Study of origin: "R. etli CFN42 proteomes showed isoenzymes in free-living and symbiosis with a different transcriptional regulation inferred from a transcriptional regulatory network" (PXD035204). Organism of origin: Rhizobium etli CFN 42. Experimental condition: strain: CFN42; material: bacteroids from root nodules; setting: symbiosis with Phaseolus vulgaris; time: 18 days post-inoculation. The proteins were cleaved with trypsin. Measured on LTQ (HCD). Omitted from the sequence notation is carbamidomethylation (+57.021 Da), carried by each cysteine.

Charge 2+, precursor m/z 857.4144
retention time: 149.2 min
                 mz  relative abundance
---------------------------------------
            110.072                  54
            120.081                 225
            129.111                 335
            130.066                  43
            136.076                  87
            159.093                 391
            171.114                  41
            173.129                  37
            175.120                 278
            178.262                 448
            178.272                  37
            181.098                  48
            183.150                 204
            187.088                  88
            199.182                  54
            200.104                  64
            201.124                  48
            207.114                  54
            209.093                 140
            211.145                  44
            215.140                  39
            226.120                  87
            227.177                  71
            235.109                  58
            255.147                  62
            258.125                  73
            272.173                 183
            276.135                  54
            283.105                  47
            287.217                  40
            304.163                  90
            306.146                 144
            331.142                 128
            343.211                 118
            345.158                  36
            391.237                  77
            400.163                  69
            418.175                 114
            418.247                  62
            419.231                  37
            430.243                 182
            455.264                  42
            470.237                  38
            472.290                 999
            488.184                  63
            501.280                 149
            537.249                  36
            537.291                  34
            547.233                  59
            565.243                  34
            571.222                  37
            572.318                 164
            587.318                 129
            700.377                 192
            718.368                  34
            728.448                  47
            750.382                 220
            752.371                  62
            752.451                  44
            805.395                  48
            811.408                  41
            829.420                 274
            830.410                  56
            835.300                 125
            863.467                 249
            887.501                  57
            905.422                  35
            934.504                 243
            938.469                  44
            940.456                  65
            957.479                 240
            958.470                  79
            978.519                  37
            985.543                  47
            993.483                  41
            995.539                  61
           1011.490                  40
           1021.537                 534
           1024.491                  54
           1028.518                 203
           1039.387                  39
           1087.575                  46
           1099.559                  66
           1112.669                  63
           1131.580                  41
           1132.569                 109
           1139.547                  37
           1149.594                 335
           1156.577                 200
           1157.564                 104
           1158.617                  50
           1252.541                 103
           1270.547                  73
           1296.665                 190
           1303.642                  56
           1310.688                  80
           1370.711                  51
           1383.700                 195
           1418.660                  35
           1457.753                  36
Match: SGWSFQSALYDPTVR
How sure: confident
Calculated monoisotopic mass: 1712.8158 Da
Mass error: -0.9 ppm
Share of listed intensity explained: 44%
Order not fixed by the main ion series: S1-W3, P12-V14
Peak identities:
immonium F	120.081
immonium Y	136.076
immonium W	159.093
internal-TV-28	173.129
y1	175.120
internal-TV	201.124
internal-SF-28	207.114
internal-SF	235.109
internal-FQ	276.135
b3	331.142
b4-18	400.163
b4	418.175
y4-17	455.264
y4	472.290
a5	537.249
b5-18	547.233
b5	565.243
y5	587.318
y6	750.382
y14-17^2	805.395
y7	863.467
y8	934.504
y9	1021.537
y10-18	1131.580
y10-17	1132.569
y10	1149.594
y11	1296.665
y12	1383.700